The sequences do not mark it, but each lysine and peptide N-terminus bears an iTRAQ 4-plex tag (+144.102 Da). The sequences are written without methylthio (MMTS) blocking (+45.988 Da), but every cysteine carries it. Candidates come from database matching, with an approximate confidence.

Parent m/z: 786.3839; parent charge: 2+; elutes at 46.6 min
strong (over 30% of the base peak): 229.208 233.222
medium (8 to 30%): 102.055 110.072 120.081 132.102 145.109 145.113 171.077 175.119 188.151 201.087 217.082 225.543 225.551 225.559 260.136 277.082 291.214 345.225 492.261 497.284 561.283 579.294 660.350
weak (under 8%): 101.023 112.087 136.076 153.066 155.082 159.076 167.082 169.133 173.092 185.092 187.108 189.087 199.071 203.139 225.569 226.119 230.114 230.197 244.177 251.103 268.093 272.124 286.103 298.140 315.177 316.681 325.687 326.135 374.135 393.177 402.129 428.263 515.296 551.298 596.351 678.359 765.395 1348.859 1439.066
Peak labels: y1 132.10, y2 203.14, b1 244.18, b2 345.23, b3 492.26, b4 579.29, b5 678.36, b6 765.40, b3-CH4SO 428.26, b4-CH4SO 515.30, b4-H2O 561.28, b5-H2O 660.35, a4 551.30, imm(E) 102.06, cleaved tag 145.11
Top hit: VTM(ox)SVSTDTSAEAL
Est. probability: 0.90
Modifications: oxidation on M3 | Molecular formula: C61[13C]3H110N15[15N]O27S | Mass error: +0.9 ppm | Matched intensity: 19% | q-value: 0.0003 | Source protein: Cannabinoid receptor 1 (Cnr1, P47746) | Taxon: Mus musculus | Observed mass: 1570.753 Da

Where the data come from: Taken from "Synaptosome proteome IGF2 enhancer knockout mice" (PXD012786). Sample from Mus musculus. An enhancer in the IGF2 locus found hypomethylated in neurons of people with major psychosis was deleted in mice to test its role in dopamine function. Striatal synaptosomes from wild-type and Igf2 enhancer knockout mice (two pools of three mice per genotype) were compared by iTRAQ 4-plex quantitative proteomics. Sample details: strain: 129S1 background; material: striatal synaptosomes; itraq channels: wild type and Igf2 enhancer knockout striatum pools. Peptides were generated by digestion with trypsin. Instrument of acquisition: Q Exactive.